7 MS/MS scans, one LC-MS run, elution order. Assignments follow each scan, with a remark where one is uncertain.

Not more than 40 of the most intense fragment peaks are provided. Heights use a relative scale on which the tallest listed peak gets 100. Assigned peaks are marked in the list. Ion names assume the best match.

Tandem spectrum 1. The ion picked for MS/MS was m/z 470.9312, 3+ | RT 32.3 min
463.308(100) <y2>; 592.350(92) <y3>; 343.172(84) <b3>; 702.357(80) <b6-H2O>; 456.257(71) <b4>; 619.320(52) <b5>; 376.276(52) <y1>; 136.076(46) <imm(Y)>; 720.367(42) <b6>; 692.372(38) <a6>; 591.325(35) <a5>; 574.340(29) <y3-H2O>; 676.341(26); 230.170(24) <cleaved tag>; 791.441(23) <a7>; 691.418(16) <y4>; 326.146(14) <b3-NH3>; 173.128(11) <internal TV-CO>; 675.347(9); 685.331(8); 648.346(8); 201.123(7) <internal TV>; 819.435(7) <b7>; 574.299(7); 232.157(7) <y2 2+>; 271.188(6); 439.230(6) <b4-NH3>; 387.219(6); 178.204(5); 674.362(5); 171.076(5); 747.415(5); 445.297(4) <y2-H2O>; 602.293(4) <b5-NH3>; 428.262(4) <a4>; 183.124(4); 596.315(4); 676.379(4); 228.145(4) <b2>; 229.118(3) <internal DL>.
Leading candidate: RADLYTVESK(+229.16), near certain

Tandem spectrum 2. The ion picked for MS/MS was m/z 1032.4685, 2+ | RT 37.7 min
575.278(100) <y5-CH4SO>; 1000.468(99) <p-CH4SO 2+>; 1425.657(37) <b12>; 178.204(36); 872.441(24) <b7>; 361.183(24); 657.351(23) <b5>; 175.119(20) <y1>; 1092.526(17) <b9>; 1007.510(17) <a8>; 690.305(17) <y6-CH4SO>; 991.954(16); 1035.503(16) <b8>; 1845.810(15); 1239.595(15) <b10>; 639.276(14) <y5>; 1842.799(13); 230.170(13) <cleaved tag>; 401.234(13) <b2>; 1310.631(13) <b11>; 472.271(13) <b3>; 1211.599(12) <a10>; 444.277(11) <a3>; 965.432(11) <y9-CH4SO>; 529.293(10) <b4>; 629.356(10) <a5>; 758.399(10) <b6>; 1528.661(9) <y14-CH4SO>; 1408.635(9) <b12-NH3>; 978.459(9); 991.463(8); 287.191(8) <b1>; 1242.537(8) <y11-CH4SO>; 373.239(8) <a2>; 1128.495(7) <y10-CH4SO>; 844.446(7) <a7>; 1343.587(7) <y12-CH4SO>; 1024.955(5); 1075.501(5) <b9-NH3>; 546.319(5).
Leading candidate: (+229.16)-GNAGQTNYGFAN(+0.98)STM(+15.99)ER, near certain

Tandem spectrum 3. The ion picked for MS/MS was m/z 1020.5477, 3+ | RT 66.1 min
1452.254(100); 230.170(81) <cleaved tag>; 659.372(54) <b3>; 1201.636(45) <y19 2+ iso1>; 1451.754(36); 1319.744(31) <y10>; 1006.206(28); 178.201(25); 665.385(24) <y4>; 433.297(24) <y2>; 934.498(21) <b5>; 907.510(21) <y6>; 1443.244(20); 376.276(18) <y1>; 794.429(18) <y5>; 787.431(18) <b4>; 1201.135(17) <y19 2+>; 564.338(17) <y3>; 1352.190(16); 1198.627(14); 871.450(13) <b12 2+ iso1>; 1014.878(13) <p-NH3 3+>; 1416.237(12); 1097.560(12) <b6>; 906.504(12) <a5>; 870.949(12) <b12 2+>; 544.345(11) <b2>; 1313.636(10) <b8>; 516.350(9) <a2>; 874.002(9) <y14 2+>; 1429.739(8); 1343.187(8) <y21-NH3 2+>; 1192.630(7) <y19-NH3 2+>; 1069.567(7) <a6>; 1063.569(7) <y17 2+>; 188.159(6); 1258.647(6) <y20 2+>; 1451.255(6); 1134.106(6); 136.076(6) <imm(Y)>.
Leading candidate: K(+229.16)WDQFYSETLGRPTTLIETMGK(+229.16), very likely; (+229.16)-KWDQFYSETLGRPTTLIETMGK(+229.16), long shot

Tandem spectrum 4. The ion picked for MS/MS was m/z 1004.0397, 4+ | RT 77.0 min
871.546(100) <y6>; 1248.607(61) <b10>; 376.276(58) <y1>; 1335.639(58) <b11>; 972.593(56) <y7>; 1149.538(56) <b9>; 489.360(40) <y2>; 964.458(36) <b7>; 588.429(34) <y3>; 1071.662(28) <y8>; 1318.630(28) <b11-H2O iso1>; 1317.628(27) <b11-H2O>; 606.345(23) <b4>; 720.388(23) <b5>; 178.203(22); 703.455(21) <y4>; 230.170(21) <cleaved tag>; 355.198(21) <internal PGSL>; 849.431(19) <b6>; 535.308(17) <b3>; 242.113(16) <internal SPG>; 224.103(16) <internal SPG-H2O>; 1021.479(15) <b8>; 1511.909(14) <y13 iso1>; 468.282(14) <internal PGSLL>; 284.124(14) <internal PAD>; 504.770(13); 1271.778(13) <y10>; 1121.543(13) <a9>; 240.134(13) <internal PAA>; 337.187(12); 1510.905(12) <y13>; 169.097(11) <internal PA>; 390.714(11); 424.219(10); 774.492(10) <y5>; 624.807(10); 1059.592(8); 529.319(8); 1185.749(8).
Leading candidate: (+229.16)-ASFANEDGQVSPGSLLLAGAIAGM(+15.99)PAASLVTPADVIK(+229.16), toss-up; (+229.16)-ASFANEDGQVSP(+15.99)GSLLLAGAIAGMPAASLVTPADVIK(+229.16), long shot

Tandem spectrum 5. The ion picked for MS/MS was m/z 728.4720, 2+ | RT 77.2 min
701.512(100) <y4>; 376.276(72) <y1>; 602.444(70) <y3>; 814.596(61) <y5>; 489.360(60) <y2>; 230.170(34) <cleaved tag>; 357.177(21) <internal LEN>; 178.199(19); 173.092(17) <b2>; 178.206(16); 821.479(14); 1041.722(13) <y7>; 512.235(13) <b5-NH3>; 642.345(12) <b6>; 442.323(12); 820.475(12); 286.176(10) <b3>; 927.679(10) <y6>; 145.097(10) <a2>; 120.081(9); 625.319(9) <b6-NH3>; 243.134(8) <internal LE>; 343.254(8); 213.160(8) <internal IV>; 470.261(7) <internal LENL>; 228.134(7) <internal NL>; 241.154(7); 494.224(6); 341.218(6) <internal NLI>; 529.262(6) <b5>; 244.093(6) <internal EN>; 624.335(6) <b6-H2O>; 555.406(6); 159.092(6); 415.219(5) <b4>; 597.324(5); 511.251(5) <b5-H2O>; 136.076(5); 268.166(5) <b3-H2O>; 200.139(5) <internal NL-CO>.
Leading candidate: TALENLIVLLK(+229.16), near certain

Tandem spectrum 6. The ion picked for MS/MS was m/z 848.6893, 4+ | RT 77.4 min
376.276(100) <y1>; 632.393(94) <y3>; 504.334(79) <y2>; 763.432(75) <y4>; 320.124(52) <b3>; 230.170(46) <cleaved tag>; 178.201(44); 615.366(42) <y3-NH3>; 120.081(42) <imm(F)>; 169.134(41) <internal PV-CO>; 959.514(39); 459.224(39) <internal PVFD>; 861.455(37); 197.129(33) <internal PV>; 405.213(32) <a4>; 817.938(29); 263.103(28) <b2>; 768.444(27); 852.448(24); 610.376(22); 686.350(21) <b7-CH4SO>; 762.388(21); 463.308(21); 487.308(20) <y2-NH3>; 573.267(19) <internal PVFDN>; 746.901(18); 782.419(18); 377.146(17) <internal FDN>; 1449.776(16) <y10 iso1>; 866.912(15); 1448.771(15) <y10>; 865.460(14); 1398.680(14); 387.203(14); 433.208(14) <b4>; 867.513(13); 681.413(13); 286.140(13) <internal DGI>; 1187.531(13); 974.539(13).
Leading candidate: FDGILGM(+15.99)GYPHISVNNVLPVFDNLMQQK(+229.16), very likely

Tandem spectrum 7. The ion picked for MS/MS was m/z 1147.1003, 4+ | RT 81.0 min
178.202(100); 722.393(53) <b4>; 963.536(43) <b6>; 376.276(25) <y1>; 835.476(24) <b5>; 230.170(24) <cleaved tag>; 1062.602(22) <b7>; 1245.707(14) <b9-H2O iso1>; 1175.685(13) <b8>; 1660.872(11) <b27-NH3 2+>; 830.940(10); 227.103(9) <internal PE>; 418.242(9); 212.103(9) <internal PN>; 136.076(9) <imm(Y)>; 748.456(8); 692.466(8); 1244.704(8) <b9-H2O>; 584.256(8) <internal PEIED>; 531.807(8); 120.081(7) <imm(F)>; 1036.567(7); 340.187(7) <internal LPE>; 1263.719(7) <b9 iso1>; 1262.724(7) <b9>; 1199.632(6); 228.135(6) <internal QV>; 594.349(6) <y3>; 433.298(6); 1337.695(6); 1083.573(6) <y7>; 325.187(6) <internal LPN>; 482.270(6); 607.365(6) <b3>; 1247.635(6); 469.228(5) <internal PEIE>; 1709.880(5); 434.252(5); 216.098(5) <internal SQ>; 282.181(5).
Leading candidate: (+229.16)-TLYDIQVLSLSQLPEIEDM(+15.99)EISLPNIHYFNIDMSK(+229.16) isolated at M+2, likely

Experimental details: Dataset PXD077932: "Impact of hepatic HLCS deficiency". organism=Mus musculus. Digestion: trypsin. Acquired on Orbitrap Fusion Lumos with HCD.